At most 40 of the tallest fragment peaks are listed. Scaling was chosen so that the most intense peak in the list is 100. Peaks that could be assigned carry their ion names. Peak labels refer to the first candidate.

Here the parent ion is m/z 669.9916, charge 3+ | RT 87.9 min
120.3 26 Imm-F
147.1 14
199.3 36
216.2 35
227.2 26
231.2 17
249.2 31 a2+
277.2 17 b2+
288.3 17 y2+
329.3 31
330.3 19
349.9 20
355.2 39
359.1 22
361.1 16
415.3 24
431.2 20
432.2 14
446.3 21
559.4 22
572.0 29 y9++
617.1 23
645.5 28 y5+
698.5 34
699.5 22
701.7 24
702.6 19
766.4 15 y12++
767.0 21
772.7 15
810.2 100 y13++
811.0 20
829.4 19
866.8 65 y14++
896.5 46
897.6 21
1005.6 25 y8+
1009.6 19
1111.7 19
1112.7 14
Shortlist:
1) EFLSELFHSIC[Carbamidomethyl]NNEIR: almost certain
Elemental formula: C88H134N24O28S | Error: +0.5 ppm | Measured neutral mass: 2006.953 Da | Order not shown by the fragments: E1-F2, E5-F7, S9-C11, N12-E14, I15-R16

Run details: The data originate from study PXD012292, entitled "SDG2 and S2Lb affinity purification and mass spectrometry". organism=Arabidopsis thaliana. Affinity purification-mass spectrometry was used to identify proteins interacting with the Arabidopsis histone H3K4 methyltransferase SDG2 and the COMPASS-like subunit S2Lb. Immunoprecipitates from myc-SDG2 and S2Lb-GFP expressing seedlings were compared with wild-type seedling controls across biological replicates. Digestion: trypsin. Spectra were acquired on Orbitrap Fusion. Fragments were measured at unit resolution, so match them within 0.5 m/z.